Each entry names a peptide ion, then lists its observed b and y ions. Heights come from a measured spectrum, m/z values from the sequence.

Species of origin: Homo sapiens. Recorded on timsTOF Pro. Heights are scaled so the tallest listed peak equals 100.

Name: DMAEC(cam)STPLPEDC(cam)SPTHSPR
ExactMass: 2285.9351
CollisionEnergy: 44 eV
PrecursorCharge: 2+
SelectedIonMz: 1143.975
msms:
- [272.172, 87, "y2"]
- [359.204, 100, "y3"]
- [447.154, 89, "b4"]
- [607.185, 55, "b5"]
- [694.217, 71, "b6"]
- [694.363, 16, "y6"]
- [795.265, 39, "b7"]
- [941.426, 42, "y8"]
- [1005.402, 45, "b9"]
- [1282.548, 44, "y11"]
- [1492.685, 42, "y13"]

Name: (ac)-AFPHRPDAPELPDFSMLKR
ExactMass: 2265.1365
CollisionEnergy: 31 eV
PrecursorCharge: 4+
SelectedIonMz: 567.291
msms:
- [274.173, 70, "y4^2"]
- [303.214, 5, "y2"]
- [317.689, 23, "y5^2"]
- [326.172, 24, "b5^2"]
- [391.223, 48, "y6^2"]
- [416.298, 40, "y3"]
- [467.730, 60, "b8^2"]
- [495.235, 20, "b4"]
- [497.263, 46, "y8^2"]
- [516.257, 23, "b9^2"]
- [547.338, 94, "y4"]
- [553.805, 25, "y9^2"]
- [580.778, 41, "b10^2"]
- [634.370, 100, "y5"]
- [637.320, 39, "b11^2"]
- [651.336, 30, "b5"]
- [666.853, 15, "y11^2"]
- [781.439, 41, "y6"]
- [808.411, 6, "y14^2"]
- [863.416, 22, "b7"]
- [896.466, 5, "y7"]
- [934.453, 20, "b8"]
- [993.519, 57, "y8"]
- [1106.603, 17, "y9"]
- [1160.548, 10, "b10"]
- [1235.645, 5, "y10"]

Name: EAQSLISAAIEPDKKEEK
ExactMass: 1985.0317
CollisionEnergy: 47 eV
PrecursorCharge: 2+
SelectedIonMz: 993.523
msms:
- [276.155, 96, "y2"]
- [329.146, 35, "b3"]
- [405.198, 43, "y3"]
- [416.178, 52, "b4"]
- [529.262, 72, "b5"]
- [533.293, 69, "y4"]
- [642.346, 60, "b6"]
- [661.388, 83, "y5"]
- [729.378, 53, "b7"]
- [871.452, 44, "b9"]
- [873.468, 100, "y7"]
- [984.536, 33, "b10"]
- [1002.510, 93, "y8"]
- [1113.579, 28, "b11"]
- [1115.594, 80, "y9"]
- [1186.631, 37, "y10"]
- [1257.668, 72, "y11"]
- [1344.701, 39, "y12"]
- [1457.785, 29, "y13"]

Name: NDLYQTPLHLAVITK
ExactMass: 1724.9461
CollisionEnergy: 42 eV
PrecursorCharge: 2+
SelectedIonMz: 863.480
msms:
- [230.077, 52, "b2"]
- [248.160, 26, "y2"]
- [343.161, 100, "b3"]
- [361.245, 48, "y3"]
- [460.313, 25, "y4"]
- [506.225, 34, "b4"]
- [531.350, 31, "y5"]
- [634.283, 26, "b5"]
- [644.434, 25, "y6"]
- [735.331, 44, "b6"]
- [781.493, 6, "y7"]
- [832.384, 12, "b7"]
- [894.577, 23, "y8"]
- [991.630, 61, "y9"]
- [1082.526, 5, "b9"]
- [1092.678, 43, "y10"]
- [1195.611, 12, "b10"]
- [1220.736, 42, "y11"]
- [1266.648, 14, "b11"]
- [1365.716, 6, "b12"]
- [1383.799, 41, "y12"]

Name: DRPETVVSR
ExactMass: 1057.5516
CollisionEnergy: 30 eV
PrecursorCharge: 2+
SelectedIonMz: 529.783
msms:
- [262.151, 21, "y2"]
- [272.135, 87, "b2"]
- [369.188, 20, "b3"]
- [498.231, 21, "b4"]
- [561.336, 46, "y5"]
- [599.278, 56, "b5"]
- [690.378, 44, "y6"]
- [698.347, 13, "b6"]
- [787.431, 100, "y7"]
- [797.415, 37, "b7"]
- [884.447, 27, "b8"]